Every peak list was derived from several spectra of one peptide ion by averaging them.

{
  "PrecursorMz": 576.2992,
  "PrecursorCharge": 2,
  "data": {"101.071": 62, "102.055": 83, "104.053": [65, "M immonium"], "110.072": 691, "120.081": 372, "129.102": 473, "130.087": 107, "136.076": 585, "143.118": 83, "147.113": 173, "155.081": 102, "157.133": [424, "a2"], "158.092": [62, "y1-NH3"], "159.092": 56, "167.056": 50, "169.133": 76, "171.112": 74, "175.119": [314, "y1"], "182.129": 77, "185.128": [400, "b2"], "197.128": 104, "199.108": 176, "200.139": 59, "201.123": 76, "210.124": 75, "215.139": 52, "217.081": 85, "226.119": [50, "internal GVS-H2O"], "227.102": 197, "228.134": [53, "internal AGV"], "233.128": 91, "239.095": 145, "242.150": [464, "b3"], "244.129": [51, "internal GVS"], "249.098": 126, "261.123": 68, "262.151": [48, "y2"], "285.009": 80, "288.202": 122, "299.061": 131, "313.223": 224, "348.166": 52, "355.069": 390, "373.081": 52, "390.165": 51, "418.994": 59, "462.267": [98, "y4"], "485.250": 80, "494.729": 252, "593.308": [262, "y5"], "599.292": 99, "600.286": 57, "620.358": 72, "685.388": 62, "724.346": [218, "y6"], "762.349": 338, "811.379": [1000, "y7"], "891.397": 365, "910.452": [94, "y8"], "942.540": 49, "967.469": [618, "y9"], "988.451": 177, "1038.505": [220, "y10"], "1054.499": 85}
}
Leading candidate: LAGVSMMTVSR (prob. 0.99)
PTMs: none
Monoisotopic mass: 1150.5839 Da
Residues whose order the peaks leave open: T8-V9

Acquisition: This one is from Escherichia coli. Fragmentation | HCD.